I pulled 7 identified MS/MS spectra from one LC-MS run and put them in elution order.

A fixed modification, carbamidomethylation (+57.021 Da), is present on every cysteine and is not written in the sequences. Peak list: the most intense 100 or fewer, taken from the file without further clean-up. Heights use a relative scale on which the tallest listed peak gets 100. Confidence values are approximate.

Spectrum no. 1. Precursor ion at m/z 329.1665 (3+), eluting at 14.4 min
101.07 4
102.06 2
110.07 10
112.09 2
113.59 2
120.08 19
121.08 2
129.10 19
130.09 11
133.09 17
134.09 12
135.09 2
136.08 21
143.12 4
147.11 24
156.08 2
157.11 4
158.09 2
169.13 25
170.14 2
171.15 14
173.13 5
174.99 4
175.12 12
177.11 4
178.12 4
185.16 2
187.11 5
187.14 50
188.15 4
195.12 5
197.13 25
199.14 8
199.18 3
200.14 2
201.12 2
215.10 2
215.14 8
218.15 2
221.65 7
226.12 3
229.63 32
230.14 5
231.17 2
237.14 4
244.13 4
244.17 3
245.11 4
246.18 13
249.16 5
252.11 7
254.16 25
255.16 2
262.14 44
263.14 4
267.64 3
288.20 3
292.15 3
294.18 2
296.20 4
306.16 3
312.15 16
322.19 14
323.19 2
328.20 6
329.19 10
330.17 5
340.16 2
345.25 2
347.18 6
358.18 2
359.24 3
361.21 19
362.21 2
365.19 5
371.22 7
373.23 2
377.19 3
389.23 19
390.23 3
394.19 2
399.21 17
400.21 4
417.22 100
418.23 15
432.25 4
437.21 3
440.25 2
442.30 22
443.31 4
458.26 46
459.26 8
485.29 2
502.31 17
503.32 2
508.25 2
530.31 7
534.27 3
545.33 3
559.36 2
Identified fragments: 175.12 is y1 | 322.19 is y2 | 437.21 is y3 | 534.27 is y4 | 267.64 is y4++ | 252.11 is b2 | 365.19 is b3 | 157.11 is y1-H2O | 158.09 is y1-NH3 | 347.18 is b3-H2O | 110.07 is imm H | 112.09 is imm R-NH3 | 120.08 is imm F | 121.08 is imm F 13C | 323.19 is y2 13C
Candidates, best first:
  HNLSPDFR, probable, 90%
Modified residues: none; Precursor error: -0.1 ppm

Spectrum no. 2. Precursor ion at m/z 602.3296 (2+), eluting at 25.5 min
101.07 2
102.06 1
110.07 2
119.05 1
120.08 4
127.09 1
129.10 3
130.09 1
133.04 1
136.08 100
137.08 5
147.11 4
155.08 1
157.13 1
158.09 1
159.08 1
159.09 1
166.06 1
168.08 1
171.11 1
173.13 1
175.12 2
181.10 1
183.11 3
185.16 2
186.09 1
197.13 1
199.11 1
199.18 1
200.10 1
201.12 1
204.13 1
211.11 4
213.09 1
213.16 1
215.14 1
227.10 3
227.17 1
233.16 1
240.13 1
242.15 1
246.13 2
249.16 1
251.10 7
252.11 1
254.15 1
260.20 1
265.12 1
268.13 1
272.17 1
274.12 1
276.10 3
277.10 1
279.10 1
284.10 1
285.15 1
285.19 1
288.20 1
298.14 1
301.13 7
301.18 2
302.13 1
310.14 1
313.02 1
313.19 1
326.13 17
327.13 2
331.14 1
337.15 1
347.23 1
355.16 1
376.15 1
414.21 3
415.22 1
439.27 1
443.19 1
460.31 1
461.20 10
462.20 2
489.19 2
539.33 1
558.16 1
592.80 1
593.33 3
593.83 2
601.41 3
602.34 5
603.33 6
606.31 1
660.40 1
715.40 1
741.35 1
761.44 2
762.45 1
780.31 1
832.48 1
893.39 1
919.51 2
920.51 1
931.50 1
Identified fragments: 147.11 is y1 | 260.20 is y2 | 347.23 is y3 | 460.31 is y4 | 660.40 is y6 | 761.44 is y7 | 832.48 is y8 | 919.51 is y9 | 186.09 is b2 | 285.15 is b3 | 129.10 is y1-H2O | 130.09 is y1-NH3 | 168.08 is b2-H2O | 268.13 is b3-NH3 | 355.16 is b4-NH3 | 101.07 is a1 | 158.09 is a2 | 593.33 is precursor-H2O++ | 102.06 is imm E | 593.83 is precursor-H2O++ 13C | 762.45 is y7 13C | 920.51 is y9 13C
Candidates, best first:
  QGVSATAELSIK, probable, 90%
Modified residues: none; Precursor error: -5.0 ppm

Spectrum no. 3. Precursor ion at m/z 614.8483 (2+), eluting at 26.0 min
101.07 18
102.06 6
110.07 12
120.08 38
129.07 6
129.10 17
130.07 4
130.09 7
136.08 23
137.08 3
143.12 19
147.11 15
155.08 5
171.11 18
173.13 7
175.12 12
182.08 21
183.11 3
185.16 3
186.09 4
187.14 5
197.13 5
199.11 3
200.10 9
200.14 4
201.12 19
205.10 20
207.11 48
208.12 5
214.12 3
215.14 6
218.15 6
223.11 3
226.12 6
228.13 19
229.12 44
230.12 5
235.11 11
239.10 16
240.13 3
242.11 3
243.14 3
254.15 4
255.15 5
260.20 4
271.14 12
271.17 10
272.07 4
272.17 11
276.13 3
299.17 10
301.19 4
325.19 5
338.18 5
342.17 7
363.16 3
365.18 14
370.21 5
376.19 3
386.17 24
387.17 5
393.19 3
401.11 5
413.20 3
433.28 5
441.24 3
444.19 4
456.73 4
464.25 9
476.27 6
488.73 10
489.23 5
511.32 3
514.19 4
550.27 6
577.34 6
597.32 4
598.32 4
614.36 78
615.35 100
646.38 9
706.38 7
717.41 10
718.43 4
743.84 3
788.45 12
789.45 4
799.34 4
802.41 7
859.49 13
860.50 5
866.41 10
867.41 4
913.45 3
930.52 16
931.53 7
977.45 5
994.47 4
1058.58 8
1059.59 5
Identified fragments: 147.11 is y1 | 476.27 is y4 | 646.38 is y6 | 717.41 is y7 | 788.45 is y8 | 859.49 is y9 | 930.52 is y10 | 1058.58 is y12 | 171.11 is b2 | 228.13 is b3 | 299.17 is b4 | 370.21 is b5 | 441.24 is b6 | 129.10 is y1-H2O | 130.09 is y1-NH3 | 143.12 is a2 | 200.14 is a3 | 271.17 is a4 | 200.10 is int AGA | 214.12 is int AAA | 271.14 is int AGAA | 102.06 is imm E | 789.45 is y8 13C | 931.53 is y10 13C | 1059.59 is y12 13C
Candidates, best first:
  VAGAAAAAGLSLEK, secure, 98%
Modified residues: none; Precursor error: -0.2 ppm
Likely interfering peptide: SFQCELVM[+15.9949]AK/2 at m/z 614.79, with 218.15 is y2 | 235.11 is b2 | 363.16 is b3 | 365.18 is y3 | 464.25 is y4 | 577.34 is y5 | 706.38 is y6 | 866.41 is y7 | 994.47 is y8

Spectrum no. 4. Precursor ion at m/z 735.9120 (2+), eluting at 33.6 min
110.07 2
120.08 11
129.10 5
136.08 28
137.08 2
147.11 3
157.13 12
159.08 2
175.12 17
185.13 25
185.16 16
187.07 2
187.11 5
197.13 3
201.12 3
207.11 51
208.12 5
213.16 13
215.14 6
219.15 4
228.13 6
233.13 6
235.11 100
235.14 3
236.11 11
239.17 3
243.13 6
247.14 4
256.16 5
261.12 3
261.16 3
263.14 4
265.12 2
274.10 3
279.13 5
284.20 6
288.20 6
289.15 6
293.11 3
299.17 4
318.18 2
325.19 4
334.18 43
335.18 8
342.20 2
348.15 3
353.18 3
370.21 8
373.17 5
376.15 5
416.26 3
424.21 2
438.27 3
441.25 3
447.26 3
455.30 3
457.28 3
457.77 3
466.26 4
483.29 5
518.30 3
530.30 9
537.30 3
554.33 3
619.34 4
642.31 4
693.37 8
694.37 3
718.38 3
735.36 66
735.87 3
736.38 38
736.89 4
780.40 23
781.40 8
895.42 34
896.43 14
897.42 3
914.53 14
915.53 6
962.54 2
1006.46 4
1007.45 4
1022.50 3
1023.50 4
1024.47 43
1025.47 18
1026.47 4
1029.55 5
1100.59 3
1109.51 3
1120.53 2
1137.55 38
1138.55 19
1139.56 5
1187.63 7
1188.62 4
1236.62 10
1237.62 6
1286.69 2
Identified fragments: 147.11 is y1 | 261.16 is y2 | 318.18 is y3 | 518.30 is y5 | 619.34 is y6 | 914.53 is y9 | 457.77 is y9++ | 1029.55 is y10 | 1100.59 is y11 | 1187.63 is y12 | 1286.69 is y13 | 185.13 is b2 | 284.20 is b3 | 129.10 is y1-H2O | 157.13 is a2 | 915.53 is y9 13C | 1188.62 is y12 13C
Candidates, best first:
  ALVSADPVVTSIGNK, probable, 90%
Modified residues: none; Precursor error: +0.3 ppm

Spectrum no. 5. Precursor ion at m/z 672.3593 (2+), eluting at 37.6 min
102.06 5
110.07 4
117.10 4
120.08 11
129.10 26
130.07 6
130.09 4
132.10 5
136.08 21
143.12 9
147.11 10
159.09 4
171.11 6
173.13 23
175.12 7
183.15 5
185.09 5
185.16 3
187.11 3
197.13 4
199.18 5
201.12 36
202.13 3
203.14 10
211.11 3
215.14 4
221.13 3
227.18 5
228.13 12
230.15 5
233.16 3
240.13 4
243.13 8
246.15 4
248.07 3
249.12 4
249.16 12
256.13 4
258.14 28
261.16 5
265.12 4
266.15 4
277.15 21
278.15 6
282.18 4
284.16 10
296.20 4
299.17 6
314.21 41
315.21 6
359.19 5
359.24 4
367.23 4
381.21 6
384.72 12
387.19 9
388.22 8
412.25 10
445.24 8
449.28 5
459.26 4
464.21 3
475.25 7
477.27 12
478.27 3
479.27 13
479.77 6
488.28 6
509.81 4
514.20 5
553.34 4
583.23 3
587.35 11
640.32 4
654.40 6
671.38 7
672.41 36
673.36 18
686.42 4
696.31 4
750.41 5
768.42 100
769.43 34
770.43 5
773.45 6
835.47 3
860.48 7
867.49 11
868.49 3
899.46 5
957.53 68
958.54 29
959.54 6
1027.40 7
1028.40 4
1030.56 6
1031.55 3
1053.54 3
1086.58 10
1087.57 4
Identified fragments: 175.12 is y1 | 246.15 is y2 | 359.24 is y3 | 488.28 is y4 | 587.35 is y5 | 686.42 is y6 | 773.45 is y7 | 860.48 is y8 | 957.53 is y9 | 479.27 is y9++ | 1086.58 is y10 | 258.14 is b3 | 387.19 is b4 | 240.13 is b3-H2O | 230.15 is a3 | 359.19 is a4 | 102.06 is imm E | 479.77 is y9++ 13C | 958.54 is y9 13C | 959.54 is y9 13C2 | 1087.57 is y10 13C
Candidates, best first:
  SGIEPSSVVELAR, secure, 99%
Modified residues: none; Precursor error: -3.9 ppm

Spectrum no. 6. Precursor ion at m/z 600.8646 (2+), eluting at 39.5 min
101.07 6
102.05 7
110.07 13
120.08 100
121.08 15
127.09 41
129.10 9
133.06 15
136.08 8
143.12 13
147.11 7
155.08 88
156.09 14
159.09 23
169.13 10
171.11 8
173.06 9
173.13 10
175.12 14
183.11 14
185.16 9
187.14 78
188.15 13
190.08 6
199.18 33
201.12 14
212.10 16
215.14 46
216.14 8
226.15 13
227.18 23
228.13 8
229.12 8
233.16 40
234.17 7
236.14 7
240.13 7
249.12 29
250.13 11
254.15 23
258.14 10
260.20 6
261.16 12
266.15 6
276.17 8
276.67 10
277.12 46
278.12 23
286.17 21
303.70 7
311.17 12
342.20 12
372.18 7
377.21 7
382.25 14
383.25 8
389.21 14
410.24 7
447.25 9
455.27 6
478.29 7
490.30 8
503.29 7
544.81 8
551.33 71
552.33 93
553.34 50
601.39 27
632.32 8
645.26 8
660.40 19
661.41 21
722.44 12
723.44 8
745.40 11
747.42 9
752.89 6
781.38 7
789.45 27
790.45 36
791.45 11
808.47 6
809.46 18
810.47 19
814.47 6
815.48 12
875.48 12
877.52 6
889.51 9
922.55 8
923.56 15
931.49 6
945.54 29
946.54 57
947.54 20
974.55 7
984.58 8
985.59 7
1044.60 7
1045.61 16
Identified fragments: 147.11 is y1 | 747.42 is y7 | 875.48 is y8 | 974.55 is y9 | 227.18 is b2 | 129.10 is y1-H2O | 199.18 is a2 | 101.07 is imm Q | 102.05 is imm E
Candidates, best first:
  LLVQEVTALSK, probable, 90%
Modified residues: none; Precursor error: +1.8 ppm
Likely interfering peptide: GPVGVEGLLTTR/2 at m/z 599.84, with 155.08 is b2 | 175.12 is y1 | 254.15 is b3 | 276.17 is y2 | 311.17 is b4 | 377.21 is y3 | 410.24 is b5 | 490.30 is y4 | 660.40 is y6 | 789.45 is y7 | 1044.60 is y10

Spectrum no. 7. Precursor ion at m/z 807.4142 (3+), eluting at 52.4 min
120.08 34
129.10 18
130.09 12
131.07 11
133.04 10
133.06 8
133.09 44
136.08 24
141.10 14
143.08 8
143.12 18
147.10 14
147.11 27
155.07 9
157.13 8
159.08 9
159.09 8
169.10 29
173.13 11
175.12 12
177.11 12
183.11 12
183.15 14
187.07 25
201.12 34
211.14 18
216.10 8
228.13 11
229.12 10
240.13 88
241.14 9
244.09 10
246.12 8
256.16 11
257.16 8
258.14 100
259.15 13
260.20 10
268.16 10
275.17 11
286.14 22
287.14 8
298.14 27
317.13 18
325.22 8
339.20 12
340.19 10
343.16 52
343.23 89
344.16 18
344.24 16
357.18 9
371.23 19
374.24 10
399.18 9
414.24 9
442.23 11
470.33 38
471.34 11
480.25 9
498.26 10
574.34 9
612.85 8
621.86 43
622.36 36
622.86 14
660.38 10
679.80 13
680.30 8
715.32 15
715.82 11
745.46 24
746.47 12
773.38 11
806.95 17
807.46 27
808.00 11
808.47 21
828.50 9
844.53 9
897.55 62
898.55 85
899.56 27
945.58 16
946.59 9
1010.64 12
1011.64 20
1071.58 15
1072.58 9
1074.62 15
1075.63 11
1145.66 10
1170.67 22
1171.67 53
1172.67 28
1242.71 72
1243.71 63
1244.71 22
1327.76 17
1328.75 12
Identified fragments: 147.11 is y1 | 275.17 is y2 | 374.24 is y3 | 828.50 is y7 | 1071.58 is y9 | 143.08 is b2 | 256.16 is b3 | 129.10 is y1-H2O | 130.09 is y1-NH3 | 257.16 is y2-H2O | 258.14 is y2-NH3 | 120.08 is imm F | 259.15 is y2-NH3 13C | 1072.58 is y9 13C
Candidates, best first:
  AALSTFSEGDLSAVNELNNLVQK, probable, 90%
Modified residues: none; Precursor error: -1.0 ppm
Likely interfering peptide: LSGLPAETVFQPLLK/2 at m/z 806.97, with 201.12 is b2 | 260.20 is y2 | 371.23 is b4 | 470.33 is y4 | 745.46 is y6 | 844.53 is y7 | 1074.62 is y9 | 1145.66 is y10 | 1242.71 is y11

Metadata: Organism(s): Arabidopsis thaliana. Anthers at flower stages 12-15 were collected; proteins were immunoprecipitated via the FLAG or GFP tag and analysed by LC-MS/MS on an LTQ instrument. Experimental condition: material: anthers; time: flower stage 12-15; genotype: QQS overexpression (35S:QQS-Flag); extract: anti-FLAG immunoprecipitation. Protein cleavage by trypsin. Run on LTQ, fragmented with HCD.